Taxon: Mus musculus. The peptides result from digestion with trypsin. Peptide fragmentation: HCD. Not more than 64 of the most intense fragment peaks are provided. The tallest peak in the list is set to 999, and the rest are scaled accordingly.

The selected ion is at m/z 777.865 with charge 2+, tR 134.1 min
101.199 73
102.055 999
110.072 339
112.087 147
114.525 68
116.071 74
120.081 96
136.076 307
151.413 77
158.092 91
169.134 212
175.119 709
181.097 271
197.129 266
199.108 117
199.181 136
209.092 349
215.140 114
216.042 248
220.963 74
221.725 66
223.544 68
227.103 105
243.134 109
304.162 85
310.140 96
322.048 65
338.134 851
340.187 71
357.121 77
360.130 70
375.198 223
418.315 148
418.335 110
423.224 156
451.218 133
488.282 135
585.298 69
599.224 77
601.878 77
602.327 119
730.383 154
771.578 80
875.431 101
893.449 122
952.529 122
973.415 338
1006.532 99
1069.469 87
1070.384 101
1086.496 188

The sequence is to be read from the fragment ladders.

The neutral mass calculated from the precursor m/z 777.865 and charge 2+ is 1553.715 Da.

Starting from water plus a proton (19.018), the y series reads from the C-terminus:
y1 175.119: +156.101 = R
y2 304.162: +129.043 = E
y3 375.198: +71.036 = A
y4 488.282: +113.084 = L/I
y5 602.327: +114.045 = N
y6 730.383: +128.056 = Q
y7 973.415: +243.032 = Y(+79.97)
y8 1086.496: +113.081 = L/I
From the final y ion to the whole peptide (MH+): 468.23 = a stretch of undetermined residues

So far the sequence reads [gap 468.23]LY[Phospho]QNLAER, with masses in place of the unread parts. L = Leu or Ile.

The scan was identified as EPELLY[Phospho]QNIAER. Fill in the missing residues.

Gap 468.23 -> EPEL (468.222)
Calculated mass 1553.713 Da; observed 1553.715 Da.

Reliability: confident
Matched peaks:
ion	m/z
y1	175.119
y2	304.162
y3	375.198
y4	488.282
y5	602.327
y6	730.383
y7	973.415
y8	1086.496
b2	227.103
y1-NH3	158.092
y5-NH3	585.298
y8-NH3	1069.469
b2-H2O	209.092
b3-H2O	338.134
b4-H2O	451.218
a1	102.055
a2	199.108
int EL-CO	215.140
int EL	243.134
int PEL	340.187
int LY[Phospho]	357.121
int LY[Phospho]QN	599.224
imm. R-NH3	112.087
imm. Y	136.076
imm. Y(ph)	216.042